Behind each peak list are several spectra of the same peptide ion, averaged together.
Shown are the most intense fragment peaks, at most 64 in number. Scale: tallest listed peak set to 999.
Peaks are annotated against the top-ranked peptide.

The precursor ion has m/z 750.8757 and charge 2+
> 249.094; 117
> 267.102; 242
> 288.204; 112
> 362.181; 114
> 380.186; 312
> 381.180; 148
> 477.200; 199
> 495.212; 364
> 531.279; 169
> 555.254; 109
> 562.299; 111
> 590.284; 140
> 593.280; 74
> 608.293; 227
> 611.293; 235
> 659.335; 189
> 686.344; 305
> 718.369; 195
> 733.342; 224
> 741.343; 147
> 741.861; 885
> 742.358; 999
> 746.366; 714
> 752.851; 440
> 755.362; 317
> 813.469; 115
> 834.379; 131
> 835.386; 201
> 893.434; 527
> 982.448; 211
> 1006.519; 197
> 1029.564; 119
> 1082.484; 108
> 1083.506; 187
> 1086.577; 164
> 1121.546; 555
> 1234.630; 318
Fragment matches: 249.09 b2-H2O+ | 267.10 b2+ | 288.20 y2+ | 362.18 b3-H2O+ | 380.19 b3+ | 477.20 b4-H2O+ | 495.21 b4+ | 531.28 y4+ | 590.28 b5-H2O+ | 608.29 b5+ | 659.34 y5+ | 686.34 y11++ | 741.86 precursor-H2O++ | 742.36 precursor-NH3++ | 746.37 y6+ | 755.36 b6+ | 893.43 y7+ | 1006.52 y8+ | 1121.55 y9+ | 1234.63 y10+
Putative peptide: EHIDLFSQNEIR, probability 0.99
PTMs: none
Calculated monoisotopic mass: 1499.7369 Da

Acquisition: Organism of origin: Zea mays. Fragmentation type: CID.